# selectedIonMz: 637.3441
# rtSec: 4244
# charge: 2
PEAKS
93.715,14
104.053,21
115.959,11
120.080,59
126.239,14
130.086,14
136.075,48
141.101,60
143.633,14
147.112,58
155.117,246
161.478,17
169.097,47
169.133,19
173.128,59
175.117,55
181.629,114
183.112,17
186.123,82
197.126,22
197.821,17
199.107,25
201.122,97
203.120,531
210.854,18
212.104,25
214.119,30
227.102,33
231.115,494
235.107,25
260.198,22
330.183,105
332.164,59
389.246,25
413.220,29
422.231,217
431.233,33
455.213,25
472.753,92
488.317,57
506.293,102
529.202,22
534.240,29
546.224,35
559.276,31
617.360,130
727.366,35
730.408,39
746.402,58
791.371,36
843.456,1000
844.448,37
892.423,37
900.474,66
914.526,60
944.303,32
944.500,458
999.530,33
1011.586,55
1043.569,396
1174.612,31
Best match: VMVTPEEVITR, probability 99%
Modified residues: none
Calculated mass: 1272.6748 Da
Precursor error: -0.9 ppm
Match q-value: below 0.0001
Precursor neutral mass: 1272.674 Da
Order not fixed by the main ion series: I9-T10
Assigned peaks: y7 = 843.46; a2 = 203.12; b2 = 231.12; y8 = 944.50; y9 = 1043.57; y7²⁺ = 422.23; y5 = 617.36; b3 = 330.18; VT internal = 201.12; y8²⁺ = 472.75; MVT internal = 332.16; VT-CO internal = 173.13; y6 = 746.40; y4 = 488.32; y1 = 175.12; PE internal = 227.10; b4 = 431.23; y10 = 1174.61; b4-H2O = 413.22; TP internal = 199.11; PEEV internal = 455.21; y3 = 389.25; immonium M = 104.05; VT-H2O internal = 183.11

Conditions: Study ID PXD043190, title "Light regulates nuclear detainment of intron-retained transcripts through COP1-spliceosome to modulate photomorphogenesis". The sample derives from Arabidopsis thaliana. Sample conditions: genotype: DCS2 overexpression (YFP tag); treatment: immunoprecipitation bait DCS2 (YFP tag). Cleavage enzyme: trypsin. MS2 spectra: HCD, acquired on Orbitrap Fusion.